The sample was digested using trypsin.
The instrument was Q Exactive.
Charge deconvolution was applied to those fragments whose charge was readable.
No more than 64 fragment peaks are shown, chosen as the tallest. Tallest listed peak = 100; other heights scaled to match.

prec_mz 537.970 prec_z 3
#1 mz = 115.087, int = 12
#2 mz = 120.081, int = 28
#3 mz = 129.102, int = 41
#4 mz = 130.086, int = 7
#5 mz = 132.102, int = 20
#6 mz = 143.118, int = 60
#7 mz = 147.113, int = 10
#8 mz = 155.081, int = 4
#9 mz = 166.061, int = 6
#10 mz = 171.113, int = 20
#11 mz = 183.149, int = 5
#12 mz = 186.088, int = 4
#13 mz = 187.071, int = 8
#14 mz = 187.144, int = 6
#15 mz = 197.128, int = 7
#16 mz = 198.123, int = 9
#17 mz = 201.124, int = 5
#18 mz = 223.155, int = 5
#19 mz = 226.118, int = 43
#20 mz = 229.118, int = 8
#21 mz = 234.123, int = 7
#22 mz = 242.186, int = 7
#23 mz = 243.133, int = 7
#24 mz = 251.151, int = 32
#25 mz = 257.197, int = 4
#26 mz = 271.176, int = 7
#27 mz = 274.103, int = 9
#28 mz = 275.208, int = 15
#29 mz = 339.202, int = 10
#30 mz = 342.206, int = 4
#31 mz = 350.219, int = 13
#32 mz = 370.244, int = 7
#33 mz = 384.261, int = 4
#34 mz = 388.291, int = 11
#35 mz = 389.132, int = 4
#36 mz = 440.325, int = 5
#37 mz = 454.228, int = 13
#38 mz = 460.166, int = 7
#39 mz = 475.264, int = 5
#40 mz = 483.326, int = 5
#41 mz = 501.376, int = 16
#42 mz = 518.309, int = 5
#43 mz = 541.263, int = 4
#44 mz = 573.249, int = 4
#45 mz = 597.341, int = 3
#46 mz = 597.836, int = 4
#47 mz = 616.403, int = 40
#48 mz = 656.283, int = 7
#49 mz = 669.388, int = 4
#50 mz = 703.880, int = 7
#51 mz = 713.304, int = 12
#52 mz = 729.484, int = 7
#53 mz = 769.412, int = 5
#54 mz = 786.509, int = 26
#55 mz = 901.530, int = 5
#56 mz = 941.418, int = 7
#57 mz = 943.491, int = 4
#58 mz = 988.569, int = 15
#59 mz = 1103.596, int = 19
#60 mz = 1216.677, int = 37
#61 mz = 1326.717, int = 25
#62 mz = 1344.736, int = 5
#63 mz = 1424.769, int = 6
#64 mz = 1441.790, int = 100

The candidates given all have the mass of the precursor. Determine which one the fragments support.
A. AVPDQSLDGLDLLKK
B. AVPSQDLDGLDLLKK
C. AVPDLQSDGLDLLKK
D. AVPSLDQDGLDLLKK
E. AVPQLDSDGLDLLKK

Choice E (AVPQLDSDGLDLLKK). Matched b and y ions by option: 11 for A, 11 for B, 12 for C, 11 for D and 14 for E.

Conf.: 99%
Peak labels: 129.102 [y1-H2O+] | 130.086 [y1-NH3+] | 143.118 [a2+] | 147.113 [y1+] | 171.113 [b2+] | 197.128 [internal-VP] | 198.123 [internal-PQ-CO] | 201.124 [internal-LD-CO] | 226.118 [internal-PQ] | 229.118 [internal-LD] | 242.186 [internal-LK] | 257.197 [y2-H2O+] | 275.208 [y2+] | 339.202 [internal-PQL] | 388.291 [y3+] | 454.228 [internal-PQLD] | 501.376 [y4+] | 541.263 [internal-PQLDS] | 616.403 [y5+] | 729.484 [y6+] | 786.509 [y7+] | 901.530 [y8+] | 988.569 [y9+] | 1103.596 [y10+] | 1216.677 [y11+] | 1326.717 [y12-H2O+] | 1344.736 [y12+] | 1424.769 [y13-NH3+] | 1441.790 [y13+]